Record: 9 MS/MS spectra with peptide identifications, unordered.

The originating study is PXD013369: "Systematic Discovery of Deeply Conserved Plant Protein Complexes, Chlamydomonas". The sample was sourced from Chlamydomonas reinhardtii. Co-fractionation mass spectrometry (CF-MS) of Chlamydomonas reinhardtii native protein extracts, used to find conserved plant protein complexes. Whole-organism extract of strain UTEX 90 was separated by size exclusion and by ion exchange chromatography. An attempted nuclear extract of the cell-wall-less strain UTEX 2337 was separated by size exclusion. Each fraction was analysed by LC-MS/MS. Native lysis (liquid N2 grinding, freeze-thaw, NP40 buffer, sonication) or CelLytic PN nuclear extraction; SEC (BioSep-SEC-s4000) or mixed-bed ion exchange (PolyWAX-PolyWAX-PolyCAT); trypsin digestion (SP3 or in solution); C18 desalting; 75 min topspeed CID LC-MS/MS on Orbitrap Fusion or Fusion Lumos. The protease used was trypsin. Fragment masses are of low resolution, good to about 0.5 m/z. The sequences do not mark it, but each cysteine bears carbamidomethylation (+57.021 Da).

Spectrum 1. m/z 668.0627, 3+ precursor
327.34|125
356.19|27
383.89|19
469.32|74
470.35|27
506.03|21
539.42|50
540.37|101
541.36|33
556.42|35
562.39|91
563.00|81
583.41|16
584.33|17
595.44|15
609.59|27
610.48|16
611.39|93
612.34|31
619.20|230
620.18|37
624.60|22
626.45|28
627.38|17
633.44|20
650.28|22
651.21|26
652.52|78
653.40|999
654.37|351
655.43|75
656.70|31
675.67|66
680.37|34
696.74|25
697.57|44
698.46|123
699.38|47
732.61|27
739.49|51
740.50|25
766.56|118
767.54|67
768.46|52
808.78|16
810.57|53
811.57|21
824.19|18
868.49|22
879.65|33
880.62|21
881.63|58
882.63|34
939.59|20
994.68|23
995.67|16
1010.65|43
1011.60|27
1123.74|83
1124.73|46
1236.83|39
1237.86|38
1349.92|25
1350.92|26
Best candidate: AAAAALAASGLAALLLPPGGAVR
Posterior probability: 99%
Other contenders: none found
Calculated mass: 2001.1735 Da
Share of listed intensity explained: 73%
Cleavages seen: 13 of 22
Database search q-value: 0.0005
Protein match: U3 small nucleolar RNA-associated protein 22 (CHLRE_07g332800v5, A0A2K3DK03)
Protein positions: 1261-1283
Residues whose order the peaks leave open: P18-R23
Identified fragments: y7++ or y3-H2O (327.34); b5 (356.19); b6 (469.32); b13++ (506.03); y6-NH3 (539.42); b7 (540.37); b7 iso1 (541.36); y6 (556.42); b14++ (562.39); b8 (611.39); b8 iso1 (612.34); b15++ (619.20); y13++ (624.60); y7 (653.40); y7 iso1 (654.37); b9-H2O (680.37); b9 (698.46); b9 iso1 (699.38); y8 (766.56); b11 (868.49); y9 (879.65); y9 iso1 (880.62); b12 (939.59); b13 (1010.65); b13 iso1 (1011.60); b14 (1123.74); b14 iso1 (1124.73); b15 (1236.83); b15 iso1 (1237.86); b16 (1349.92); b16 iso1 (1350.92)

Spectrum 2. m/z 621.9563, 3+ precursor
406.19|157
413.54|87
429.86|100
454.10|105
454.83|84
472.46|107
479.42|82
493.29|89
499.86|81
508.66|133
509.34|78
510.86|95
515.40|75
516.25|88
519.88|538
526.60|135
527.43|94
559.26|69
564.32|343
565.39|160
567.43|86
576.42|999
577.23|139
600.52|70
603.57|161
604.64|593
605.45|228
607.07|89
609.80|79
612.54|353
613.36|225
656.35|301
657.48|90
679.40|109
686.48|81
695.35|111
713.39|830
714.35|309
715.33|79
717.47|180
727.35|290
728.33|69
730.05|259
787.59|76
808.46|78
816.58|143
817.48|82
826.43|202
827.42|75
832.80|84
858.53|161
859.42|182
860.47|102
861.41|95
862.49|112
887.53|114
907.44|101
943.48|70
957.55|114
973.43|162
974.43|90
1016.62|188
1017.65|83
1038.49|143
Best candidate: AVHGDAQEVMLGYSDSGK
Posterior probability: 99%
Other contenders: none found
Calculated mass: 1862.8469 Da
Share of listed intensity explained: 49%
Cleavages seen: 9 of 17
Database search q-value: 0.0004
Residues whose order the peaks leave open: A1-Q7, E8-V9, S16-G17
Identified fragments: y4 (406.19); y9++ (479.42); y5 (493.29); b10++ (519.88); b11++ (576.42); b12++ (604.64); y6 (656.35); b7 (679.40); b13++ (686.48); y7-H2O (695.35); y7 (713.39); y7 iso1 (714.35); b14++ (730.05); b15++ (787.59); y8 (826.43); y8 iso1 (827.42); b17++ (859.42); b9 (907.44); y9 (957.55); b10 (1038.49)

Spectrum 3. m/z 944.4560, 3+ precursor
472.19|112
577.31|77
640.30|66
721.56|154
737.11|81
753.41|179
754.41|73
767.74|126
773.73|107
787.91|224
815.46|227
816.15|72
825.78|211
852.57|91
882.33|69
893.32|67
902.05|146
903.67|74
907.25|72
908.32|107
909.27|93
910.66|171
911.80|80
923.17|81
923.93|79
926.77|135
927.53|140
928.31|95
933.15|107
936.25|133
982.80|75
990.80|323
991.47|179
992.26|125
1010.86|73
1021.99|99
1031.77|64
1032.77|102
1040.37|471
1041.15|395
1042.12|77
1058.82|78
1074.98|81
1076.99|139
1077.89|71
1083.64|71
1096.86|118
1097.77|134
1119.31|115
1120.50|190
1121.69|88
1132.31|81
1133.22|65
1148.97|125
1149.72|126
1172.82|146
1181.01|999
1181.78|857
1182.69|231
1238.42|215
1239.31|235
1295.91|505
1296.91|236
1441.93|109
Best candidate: AGLDDPAIVCGIGSINGTPFM[Oxidation]M[Oxidation]IGHQK
Posterior probability: 90%
Other contenders: none found
Calculated mass: 2830.3452 Da
Share of listed intensity explained: 37%
Cleavages seen: 10 of 26
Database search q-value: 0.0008
Protein match: acetyl-CoA carboxytransferase (CHLRE_12g519100v5, A8J646)
Protein positions: 158-184
Residues whose order the peaks leave open: A1-L3, I12-T18, P19-K27
Identified fragments: b5 (472.19); b7 (640.30); b8 or y13++ (753.41); y15++ or y23+++ (825.78); b9 (852.57); y16++ (882.33); y17++ (910.66); y18++ (990.80); y19++ (1040.37); y20++ (1096.86); y9 (1120.50); y9 iso1 (1121.69); y21++ (1132.31); y22++ (1181.01); y23++ (1238.42); y24++ (1295.91)

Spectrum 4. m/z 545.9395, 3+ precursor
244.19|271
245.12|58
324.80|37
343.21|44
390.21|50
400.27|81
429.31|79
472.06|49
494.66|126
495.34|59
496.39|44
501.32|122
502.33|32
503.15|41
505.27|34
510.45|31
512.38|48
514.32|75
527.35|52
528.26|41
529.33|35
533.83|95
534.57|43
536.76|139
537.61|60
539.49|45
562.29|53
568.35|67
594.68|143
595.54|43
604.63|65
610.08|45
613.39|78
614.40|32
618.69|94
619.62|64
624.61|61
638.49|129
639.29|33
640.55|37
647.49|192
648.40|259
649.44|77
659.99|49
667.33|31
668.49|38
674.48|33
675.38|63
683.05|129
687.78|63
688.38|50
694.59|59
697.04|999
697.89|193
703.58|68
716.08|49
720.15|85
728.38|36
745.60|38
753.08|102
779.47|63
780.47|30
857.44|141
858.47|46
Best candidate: REEVVDEMFTGVPK
Posterior probability: 99%
Other contenders: none found
Calculated mass: 1634.7974 Da
Share of listed intensity explained: 54%
Cleavages seen: 9 of 13
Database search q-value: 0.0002
Protein match: Uncharacterized protein (CHLRE_11g478800v5, A0A2K3D8I4)
Protein positions: 372-385
Residues whose order the peaks leave open: R1-V4, P13-K14
Identified fragments: y2 (244.19); y3 (343.21); y7++ (390.21); y4 (400.27); b8++ (494.66); y5 (501.32); y5 iso1 (502.33); y9++ (512.38); b4 (514.32); b5 (613.39); b5 iso1 (614.40); b10++ (618.69); b11-H2O++ (638.49); b11++ (647.49); y6 (648.40); y6 iso1 (649.44); b12++ (697.04); b6 (728.38); y7 (779.47); y7 iso1 (780.47); b7 (857.44); b7 iso1 (858.47)

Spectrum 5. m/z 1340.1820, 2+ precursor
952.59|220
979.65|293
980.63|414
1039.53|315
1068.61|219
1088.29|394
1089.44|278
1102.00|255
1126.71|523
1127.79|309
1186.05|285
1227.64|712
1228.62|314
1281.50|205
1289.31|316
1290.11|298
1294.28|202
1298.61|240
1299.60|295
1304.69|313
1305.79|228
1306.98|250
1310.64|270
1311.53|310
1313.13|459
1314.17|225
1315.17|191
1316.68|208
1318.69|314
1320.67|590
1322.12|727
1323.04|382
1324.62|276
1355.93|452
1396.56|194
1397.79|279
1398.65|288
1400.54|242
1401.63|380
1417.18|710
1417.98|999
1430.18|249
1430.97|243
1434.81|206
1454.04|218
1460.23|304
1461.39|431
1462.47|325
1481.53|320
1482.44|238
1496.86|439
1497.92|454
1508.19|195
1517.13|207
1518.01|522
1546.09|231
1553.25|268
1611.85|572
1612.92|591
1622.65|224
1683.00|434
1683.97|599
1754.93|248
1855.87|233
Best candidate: ELLVEQLTAADGVLTSSMLEDAFAR
Posterior probability: 90%
Other contenders: none found
Calculated mass: 2678.3473 Da
Share of listed intensity explained: 27%
Cleavages seen: 7 of 24
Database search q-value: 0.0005
Protein match: MI domain-containing protein (CHLRE_17g696250v5, A0A2K3CNL9)
Protein positions: 1628-1652
Residues whose order the peaks leave open: E1-A9, G12-L14, M18-R25
Identified fragments: y8 (952.59); b9-H2O (979.65); b9-NH3 (980.63); y9 (1039.53); b10 (1068.61); y10 (1126.71); y10 iso1 (1127.79); y11 (1227.64); y11 iso1 (1228.62); b14-H2O (1434.81); y14 (1496.86); y14 iso1 (1497.92); y15 (1611.85); y15 iso1 (1612.92); y16 (1683.00)

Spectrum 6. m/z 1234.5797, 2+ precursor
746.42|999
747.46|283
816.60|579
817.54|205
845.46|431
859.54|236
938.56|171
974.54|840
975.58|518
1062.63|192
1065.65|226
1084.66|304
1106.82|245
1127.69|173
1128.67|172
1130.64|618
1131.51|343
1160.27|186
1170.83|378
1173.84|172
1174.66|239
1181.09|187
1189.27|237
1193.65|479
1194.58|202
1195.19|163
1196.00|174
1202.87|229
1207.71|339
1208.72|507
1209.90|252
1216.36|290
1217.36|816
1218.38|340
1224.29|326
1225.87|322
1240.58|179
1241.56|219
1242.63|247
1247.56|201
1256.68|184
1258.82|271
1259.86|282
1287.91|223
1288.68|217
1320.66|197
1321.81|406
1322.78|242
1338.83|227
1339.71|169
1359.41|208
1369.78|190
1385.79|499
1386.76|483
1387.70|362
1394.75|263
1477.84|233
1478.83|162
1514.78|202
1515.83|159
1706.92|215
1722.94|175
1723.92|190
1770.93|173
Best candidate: QQQGQQQQQQQGVEVGAQGEER
Posterior probability: 90%
Other contenders: none found
Calculated mass: 2467.1436 Da
Share of listed intensity explained: 45%
Cleavages seen: 10 of 21
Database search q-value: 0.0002
Protein match: Uncharacterized protein (CHLRE_01g034100v5, A0A2K3E733)
Protein positions: 834-855
Residues whose order the peaks leave open: Q3-Q6, G12-V13, G16-R22
Identified fragments: y7 (746.42); y7 iso1 (747.46); y8 (845.46); y9 (974.54); y9 iso1 (975.58); y20++ (1106.82); y11 (1130.64); y11 iso1 (1131.51); y21++ (1170.83); b10-NH3 (1193.65); b10-NH3 iso1 (1194.58); precursor-H2O++ (1225.87); y12 (1258.82); b11-H2O (1320.66); b11 (1338.83); b11 iso1 (1339.71); y13 (1386.76); y13 iso1 (1387.70); b13-NH3 (1477.84); b13-NH3 iso1 (1478.83); y14 (1514.78); y14 iso1 (1515.83); b15 (1722.94); b15 iso1 (1723.92); y16 (1770.93)

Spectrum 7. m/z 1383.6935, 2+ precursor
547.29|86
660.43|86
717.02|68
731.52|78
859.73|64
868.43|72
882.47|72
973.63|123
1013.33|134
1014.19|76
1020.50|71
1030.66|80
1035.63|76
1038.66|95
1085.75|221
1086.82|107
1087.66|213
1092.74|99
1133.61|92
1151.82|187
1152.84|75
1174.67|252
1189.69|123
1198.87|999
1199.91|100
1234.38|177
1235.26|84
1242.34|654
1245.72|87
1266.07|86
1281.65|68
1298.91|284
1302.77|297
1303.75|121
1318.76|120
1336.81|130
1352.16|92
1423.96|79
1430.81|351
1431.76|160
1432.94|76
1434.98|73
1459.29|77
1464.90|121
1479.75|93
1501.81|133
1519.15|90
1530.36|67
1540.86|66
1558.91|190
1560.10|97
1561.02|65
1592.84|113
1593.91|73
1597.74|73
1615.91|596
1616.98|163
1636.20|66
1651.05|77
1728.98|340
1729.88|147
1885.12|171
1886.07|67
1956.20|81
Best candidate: AVLSPDGGGGAGVLGGAGAGASGGGGGAALTAAER
Posterior probability: 99%
Other contenders: none found
Calculated mass: 2765.3692 Da
Share of listed intensity explained: 79%
Cleavages seen: 22 of 34
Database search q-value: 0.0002
Protein match: Uncharacterized protein (CHLRE_09g394350v5, A0A2K3DDA3)
Protein positions: 1209-1243
Residues whose order the peaks leave open: A1-V2, P5-D6, G12-V13, G18-A19, G27-A28, T31-R35
Identified fragments: y5 (547.29); y6 (660.43); y7 (731.52); y9 (859.73); b11 (882.47); y11 (973.63); b13-H2O (1020.50); y12 (1030.66); y27++ (1035.63); b13 (1038.66); y13 (1087.66); y29++ (1092.74); b14-H2O (1133.61); b14 (1151.82); b14 iso1 (1152.84); y14 (1174.67); y31-H2O++ (1189.69); y31++ (1198.87); y32++ (1242.34); y15 (1245.72); y33++ (1298.91); y16 (1302.77); y16 iso1 (1303.75); b17-H2O (1318.76); b17 (1336.81); y18 (1430.81); y18 iso1 (1431.76); b19 (1464.90); y19 (1501.81); y20-H2O (1540.86); y20 (1558.91); y20 iso1 (1560.10); b21 (1592.84); b21 iso1 (1593.91); y21-H2O (1597.74); y21 (1615.91); y21 iso1 (1616.98); y22 (1728.98); y22 iso1 (1729.88); y24 (1885.12); y24 iso1 (1886.07); y25 (1956.20)

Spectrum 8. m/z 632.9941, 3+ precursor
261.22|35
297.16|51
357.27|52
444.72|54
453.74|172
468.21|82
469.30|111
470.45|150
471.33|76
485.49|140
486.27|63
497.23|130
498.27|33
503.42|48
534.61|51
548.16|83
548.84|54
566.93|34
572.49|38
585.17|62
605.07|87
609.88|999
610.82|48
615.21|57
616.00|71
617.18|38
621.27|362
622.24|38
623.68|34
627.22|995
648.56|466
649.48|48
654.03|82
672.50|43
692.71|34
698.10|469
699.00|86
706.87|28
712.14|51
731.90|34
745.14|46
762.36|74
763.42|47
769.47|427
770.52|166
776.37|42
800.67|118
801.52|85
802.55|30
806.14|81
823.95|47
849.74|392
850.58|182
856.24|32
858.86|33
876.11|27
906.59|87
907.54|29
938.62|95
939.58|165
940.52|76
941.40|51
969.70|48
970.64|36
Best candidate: QASSEVSLRPTSSVFSSK
Posterior probability: 99%
Other contenders: none found
Calculated mass: 1895.9589 Da
Share of listed intensity explained: 38%
Cleavages seen: 9 of 17
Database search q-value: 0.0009
Protein match: MI domain-containing protein (CHLRE_17g696250v5, A0A2K3CNL9)
Protein positions: 1487-1504
Residues whose order the peaks leave open: Q1-A2, P10-V14, F15-K18
Identified fragments: y4 (468.21); y9++ (470.45); y10++ (548.16); y11++ (605.07); precursor-H2O+++ (627.22); y12++ (648.56); y13++ (698.10); y14++ (762.36); y15++ (806.14); y16++ (849.74); y9 (939.58)

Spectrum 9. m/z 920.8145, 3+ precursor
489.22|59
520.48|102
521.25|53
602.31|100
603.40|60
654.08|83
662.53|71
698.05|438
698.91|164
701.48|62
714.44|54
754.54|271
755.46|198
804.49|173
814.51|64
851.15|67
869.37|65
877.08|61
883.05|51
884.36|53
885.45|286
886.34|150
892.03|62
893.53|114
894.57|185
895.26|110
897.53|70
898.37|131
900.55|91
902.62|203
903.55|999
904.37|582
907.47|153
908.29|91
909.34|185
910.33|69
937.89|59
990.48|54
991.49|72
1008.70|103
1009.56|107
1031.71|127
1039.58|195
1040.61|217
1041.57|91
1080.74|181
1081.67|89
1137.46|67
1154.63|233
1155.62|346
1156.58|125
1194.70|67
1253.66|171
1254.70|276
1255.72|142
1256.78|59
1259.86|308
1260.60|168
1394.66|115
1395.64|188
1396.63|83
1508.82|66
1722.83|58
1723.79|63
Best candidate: YPLADYALTPSMAIVDPQLVLNMPK
Posterior probability: 90%
Other contenders: none found
Calculated mass: 2759.4278 Da
Share of listed intensity explained: 25%
Cleavages seen: 11 of 24
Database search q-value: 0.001
Residues whose order the peaks leave open: Y1-L8, P10-M12, P17-Q18, N22-K25
Identified fragments: y4 (489.22); y9++ (520.48); y5 (602.31); b12++ (662.53); b13++ (698.05); y6 (701.48); b14++ (754.54); y7 (814.51); y16++ (877.08); b8 (907.47); b8 iso1 (908.29); b9-H2O (990.48); b9 (1008.70); y9 (1039.58); y10-NH3 (1137.46); y10 (1154.63); y11 (1253.66); b13 (1394.66)